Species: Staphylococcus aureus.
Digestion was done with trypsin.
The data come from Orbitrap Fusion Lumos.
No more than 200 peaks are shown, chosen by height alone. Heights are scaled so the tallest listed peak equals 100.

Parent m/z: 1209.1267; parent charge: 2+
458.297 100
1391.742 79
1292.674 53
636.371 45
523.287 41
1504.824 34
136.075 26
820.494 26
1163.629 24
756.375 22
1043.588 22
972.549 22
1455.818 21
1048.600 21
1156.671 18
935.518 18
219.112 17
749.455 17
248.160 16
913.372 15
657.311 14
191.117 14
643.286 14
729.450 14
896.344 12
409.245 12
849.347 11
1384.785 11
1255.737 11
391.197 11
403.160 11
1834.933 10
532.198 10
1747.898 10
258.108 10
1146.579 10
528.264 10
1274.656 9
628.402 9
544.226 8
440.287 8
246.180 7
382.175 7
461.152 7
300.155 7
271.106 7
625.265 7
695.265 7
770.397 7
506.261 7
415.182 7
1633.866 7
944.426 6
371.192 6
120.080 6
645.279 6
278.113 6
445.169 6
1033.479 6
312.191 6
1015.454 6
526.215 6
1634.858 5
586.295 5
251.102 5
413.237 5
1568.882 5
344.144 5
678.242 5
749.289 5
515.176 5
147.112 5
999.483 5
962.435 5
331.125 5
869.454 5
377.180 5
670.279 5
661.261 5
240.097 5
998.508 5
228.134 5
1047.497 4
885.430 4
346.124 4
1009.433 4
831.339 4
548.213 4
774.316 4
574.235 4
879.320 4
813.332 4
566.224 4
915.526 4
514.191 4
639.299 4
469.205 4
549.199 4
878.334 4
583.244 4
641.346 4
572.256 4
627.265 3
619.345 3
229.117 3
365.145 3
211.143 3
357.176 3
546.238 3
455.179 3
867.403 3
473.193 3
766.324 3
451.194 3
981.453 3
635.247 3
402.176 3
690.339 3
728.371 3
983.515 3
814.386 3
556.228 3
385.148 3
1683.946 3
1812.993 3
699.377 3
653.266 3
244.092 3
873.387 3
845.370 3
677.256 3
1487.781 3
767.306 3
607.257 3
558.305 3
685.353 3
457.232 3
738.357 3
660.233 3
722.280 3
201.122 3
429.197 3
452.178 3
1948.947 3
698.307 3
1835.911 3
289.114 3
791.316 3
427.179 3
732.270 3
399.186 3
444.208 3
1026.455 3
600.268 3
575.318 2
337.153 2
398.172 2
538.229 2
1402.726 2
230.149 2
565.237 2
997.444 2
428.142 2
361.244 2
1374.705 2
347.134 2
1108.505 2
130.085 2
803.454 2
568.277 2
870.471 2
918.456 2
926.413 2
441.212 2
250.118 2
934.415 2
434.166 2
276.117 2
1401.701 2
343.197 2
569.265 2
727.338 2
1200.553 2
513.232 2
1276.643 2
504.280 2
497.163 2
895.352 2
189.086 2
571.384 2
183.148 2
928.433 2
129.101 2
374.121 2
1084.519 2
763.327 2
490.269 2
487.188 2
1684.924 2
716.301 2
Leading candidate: STSLSEEDIAEVIAGWTGIPLTK - 0.99
Modifications: none
Molecular formula: C107H173N25O38
Theoretical neutral mass: 2416.2373 Da
Error: +0.6 ppm
Explained intensity: 25%
Bond coverage: 18 of 22
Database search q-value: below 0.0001
Protein: ATP-dependent Clp protease ATP-binding subunit ClpC (clpC, Q99W78)
Location: 468-490
Protein's organism: Staphylococcus aureus
Observed mass: 2416.239 Da
Order not fixed by the main ion series: S1-T2, L4-E7
Fragment assignments: 458.297 y4, 1043.588 y10, 972.549 y9, 1455.818 y14, 1156.671 y11, 248.160 y2, 729.450 y7, 849.347 b8, 1384.785 y13, 1255.737 y12, 258.108 b3-H2O, 628.402 y6, 440.287 y4-H2O, 461.152 internal SEED, 300.155 internal DIA, 944.426 b9-H2O, 371.192 b4-H2O, 312.191 internal PLT, 1015.454 b10-H2O, 413.237 internal IAEV, 147.112 y1, 962.435 b9, 346.124 internal SEE, 831.339 b8-H2O, 915.526 y8, 402.176 internal GWTG, 1683.946 y16, 429.197 internal EDIA, 230.149 y2-H2O, 361.244 y3, 130.085 y1-NH3, 276.117 b3, 189.086 b2, 571.384 y5, 129.101 y1-H2O, 374.121 internal EED
Likely co-fragmented peptide: AFYSNSNEIVEDLDAIINYVK [z=2] - 219.112 b2, 246.180 y2, 382.175 b3, 409.245 y3, 469.205 b4, 523.287 y4, 636.371 y5, 670.279 b6, 749.455 y6, 820.494 y7, 913.372 b8, 935.518 y8, 1026.455 b9, 1048.600 y9, 1163.629 y10, 1292.674 y11, 1391.742 y12, 1504.824 y13, 1633.866 y14, 1834.933 y16